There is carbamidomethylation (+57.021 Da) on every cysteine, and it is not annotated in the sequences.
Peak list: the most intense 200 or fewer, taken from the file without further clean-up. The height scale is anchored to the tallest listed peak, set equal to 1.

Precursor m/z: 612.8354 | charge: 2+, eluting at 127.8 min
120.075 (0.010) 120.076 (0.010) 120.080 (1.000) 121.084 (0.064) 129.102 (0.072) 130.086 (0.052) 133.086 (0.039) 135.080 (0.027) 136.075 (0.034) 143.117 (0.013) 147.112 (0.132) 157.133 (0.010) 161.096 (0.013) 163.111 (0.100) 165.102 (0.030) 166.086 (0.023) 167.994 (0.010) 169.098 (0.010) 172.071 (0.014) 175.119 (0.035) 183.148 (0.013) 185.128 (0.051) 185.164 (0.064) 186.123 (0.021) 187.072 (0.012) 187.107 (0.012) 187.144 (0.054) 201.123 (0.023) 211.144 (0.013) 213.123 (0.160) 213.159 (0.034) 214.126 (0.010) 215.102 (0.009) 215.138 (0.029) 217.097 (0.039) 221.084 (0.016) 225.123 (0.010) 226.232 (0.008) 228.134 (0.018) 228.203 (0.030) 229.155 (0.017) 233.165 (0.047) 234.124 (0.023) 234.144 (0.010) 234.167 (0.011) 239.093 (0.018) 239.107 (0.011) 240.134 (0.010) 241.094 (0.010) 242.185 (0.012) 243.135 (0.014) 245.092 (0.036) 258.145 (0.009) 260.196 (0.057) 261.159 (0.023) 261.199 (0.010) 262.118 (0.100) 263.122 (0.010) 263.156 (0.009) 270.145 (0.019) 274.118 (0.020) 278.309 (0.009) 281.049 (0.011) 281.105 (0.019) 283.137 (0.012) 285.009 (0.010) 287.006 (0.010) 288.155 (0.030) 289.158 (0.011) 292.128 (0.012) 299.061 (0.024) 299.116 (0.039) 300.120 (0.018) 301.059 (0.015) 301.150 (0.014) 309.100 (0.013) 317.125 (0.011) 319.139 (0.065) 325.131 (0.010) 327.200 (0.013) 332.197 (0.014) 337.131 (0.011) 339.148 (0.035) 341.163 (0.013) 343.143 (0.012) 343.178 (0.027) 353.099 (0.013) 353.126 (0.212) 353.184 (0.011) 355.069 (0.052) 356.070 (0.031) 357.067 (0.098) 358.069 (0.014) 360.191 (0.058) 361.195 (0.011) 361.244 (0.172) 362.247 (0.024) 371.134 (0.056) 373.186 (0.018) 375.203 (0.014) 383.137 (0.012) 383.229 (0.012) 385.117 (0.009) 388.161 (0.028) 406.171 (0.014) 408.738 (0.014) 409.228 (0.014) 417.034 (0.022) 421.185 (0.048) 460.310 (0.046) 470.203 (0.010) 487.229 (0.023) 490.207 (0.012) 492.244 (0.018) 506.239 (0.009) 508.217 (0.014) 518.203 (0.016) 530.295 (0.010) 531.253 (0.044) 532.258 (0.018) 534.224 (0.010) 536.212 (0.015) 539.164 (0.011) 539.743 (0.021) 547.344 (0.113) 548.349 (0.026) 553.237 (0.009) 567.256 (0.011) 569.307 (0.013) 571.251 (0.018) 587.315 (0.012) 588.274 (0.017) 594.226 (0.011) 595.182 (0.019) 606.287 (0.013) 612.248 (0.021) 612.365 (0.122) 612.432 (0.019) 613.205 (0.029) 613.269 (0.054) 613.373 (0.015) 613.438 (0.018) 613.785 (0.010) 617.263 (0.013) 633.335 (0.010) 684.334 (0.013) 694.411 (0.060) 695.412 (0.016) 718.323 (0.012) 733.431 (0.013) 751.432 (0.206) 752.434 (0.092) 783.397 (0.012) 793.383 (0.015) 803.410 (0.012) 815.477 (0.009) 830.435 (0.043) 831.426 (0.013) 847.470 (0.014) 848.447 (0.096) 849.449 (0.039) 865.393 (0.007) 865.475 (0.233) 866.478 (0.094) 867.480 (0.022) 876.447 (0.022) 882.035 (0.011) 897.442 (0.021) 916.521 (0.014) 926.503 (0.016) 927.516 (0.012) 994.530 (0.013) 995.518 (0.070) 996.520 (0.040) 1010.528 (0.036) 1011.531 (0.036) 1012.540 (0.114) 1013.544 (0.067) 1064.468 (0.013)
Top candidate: [+42.0106]-GIFNGFSVTLK
How sure: strong
Modifications: acetylation on the N-terminus
Calculated mass: 1223.6550 Da
Backbone bonds with an ion: 9 of 10
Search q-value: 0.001
Taxon: Homo sapiens
Observed mass: 1223.656 Da
Residues the ladder does not order: G1-I2
Peak annotations:
120.080 → imm. F
865.475 → y8
751.432 → y7
361.244 → y3
213.123 → b2
147.112 → y1
1012.540 → y9
547.344 → y5
262.118 → internal-FN
848.447 → y8-NH3
866.478 → y8 13C
752.434 → y7 13C
129.102 → y1-H2O
995.518 → y9-NH3
1013.544 → y9 13C
319.139 → internal-FNG
121.084 → imm. F 13C
694.411 → y6
360.191 → b3
260.196 → y2
187.144 → internal-TL-CO
130.086 → y1-NH3
185.128 → a2
233.165 → internal-IF-CO
460.310 → y4
531.253 → b5
996.520 → y9-NH3 13C
849.449 → y8-NH3 13C
288.155 → internal-SVT
215.138 → internal-TL
548.349 → y5 13C
362.247 → y3 13C
234.124 → internal-FN-CO
201.123 → internal-VT
261.159 → internal-IF
867.480 → y8 13C2
274.118 → internal-GFS-H2O
270.145 → internal-SVT-H2O
532.258 → b5 13C
695.412 → y6 13C
847.470 → y8-H2O
375.203 → internal-IFN
406.171 → internal-NGFS
172.071 → internal-NG
332.197 → a3
994.530 → y9-H2O
292.128 → internal-GFS
242.185 → y2-H2O
187.107 → internal-SV
234.167 → internal-IF-CO 13C
289.158 → internal-SVT 13C
361.195 → b3 13C
261.199 → y2 13C
263.122 → internal-FN 13C
169.098 → internal-SV-H2O
214.126 → b2 13C

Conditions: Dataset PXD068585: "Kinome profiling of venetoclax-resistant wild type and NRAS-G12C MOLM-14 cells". The sample analysed here came from Homo sapiens. Recorded for this sample: strain: MOLM-14; material: cells; genotype: NRAS G12C; extract: multiplexed kinase inhibitor bead enrichment. Proteolytic enzyme: trypsin. These are HCD spectra acquired on Q Exactive HF.